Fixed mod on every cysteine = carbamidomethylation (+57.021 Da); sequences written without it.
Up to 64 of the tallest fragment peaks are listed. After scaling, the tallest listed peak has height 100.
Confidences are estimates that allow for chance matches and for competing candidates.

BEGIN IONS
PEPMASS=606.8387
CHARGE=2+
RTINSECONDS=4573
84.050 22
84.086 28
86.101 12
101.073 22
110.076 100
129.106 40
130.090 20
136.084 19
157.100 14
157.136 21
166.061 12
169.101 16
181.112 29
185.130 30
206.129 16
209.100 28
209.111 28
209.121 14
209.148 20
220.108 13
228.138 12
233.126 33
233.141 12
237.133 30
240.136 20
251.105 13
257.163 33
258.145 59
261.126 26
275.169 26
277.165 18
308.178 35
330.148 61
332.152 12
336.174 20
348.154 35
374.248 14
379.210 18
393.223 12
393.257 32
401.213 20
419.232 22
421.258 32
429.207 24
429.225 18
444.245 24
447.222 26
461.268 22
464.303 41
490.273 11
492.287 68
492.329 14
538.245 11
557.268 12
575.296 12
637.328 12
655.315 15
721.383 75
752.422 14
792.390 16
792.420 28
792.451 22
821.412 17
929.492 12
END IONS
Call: LAVHAPYSVQK
How sure: 99%
Close rivals: none in contention
Modifications: none; Precursor error: -2.8 ppm; Intensity explained: 33%; Backbone bonds with an ion: 6 of 10; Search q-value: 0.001; From protein: Adenosine deaminase (HP_0267, O25046); Protein positions: 177-187; Order taken from the database: L1-A2, P6-Y7, S8-V9, Q10-K11
Ion assignments: 275.17 = y2, 461.27 = y4, 721.38 = y6, 792.42 = y7, 929.49 = y8, 185.13 = b2, 421.26 = b4, 492.29 = b5, 752.42 = b7, 258.15 = y2-NH3, 444.25 = y4-NH3, 821.41 = b8-H2O, 157.14 = a2, 393.26 = a4, 348.15 = PYS internal, 447.22 = PYSV internal

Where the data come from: Sample conditions: organism: Helicobacter pylori. Proteolysis: trypsin.